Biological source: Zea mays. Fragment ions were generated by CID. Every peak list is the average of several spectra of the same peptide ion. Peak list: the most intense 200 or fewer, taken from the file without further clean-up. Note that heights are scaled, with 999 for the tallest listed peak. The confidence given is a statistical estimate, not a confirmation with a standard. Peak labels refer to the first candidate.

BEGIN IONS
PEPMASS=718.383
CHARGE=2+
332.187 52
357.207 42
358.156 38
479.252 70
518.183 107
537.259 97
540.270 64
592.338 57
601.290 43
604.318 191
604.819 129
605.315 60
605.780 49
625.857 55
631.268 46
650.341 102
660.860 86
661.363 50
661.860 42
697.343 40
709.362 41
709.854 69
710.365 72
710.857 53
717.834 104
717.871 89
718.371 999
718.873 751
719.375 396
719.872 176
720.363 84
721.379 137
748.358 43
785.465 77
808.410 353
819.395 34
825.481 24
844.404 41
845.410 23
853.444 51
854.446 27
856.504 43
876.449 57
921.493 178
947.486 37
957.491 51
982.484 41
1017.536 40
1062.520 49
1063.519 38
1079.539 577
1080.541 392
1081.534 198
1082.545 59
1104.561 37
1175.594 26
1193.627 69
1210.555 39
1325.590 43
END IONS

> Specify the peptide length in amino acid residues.
12 residues in total.

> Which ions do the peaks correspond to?
y3 332.187
b3 357.207
y4 479.252
y9++ 540.270
y5 592.338
PENFL internal 601.290
y10++ 604.318
y10++ M+1 604.819
y10++ M+2 605.315
y11++ 660.860
y11++ M+1 661.363
y11++ M+2 661.860
b6 697.343
precursor-H2O++ 709.362
precursor-NH3++ 709.854
precursor-NH3++ M+1 710.365
precursor-NH3++ M+2 710.857
precursor++ 718.371
precursor++ M+1 718.873
precursor++ M+2 719.375
precursor++ M+3 719.872
PENFLF internal 748.358
b7 844.404
b7 M+1 845.410
y7 853.444
y7 M+1 854.446
b8 957.491
y8 982.484
y9-NH3 1062.520
y9-NH3 M+1 1063.519
y9 1079.539
y9 M+1 1080.541
y9 M+2 1081.534
y9 M+3 1082.545
b9 1104.561
b10 1175.594

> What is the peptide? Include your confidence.
DLKPENFLFANK
P(correct): 99%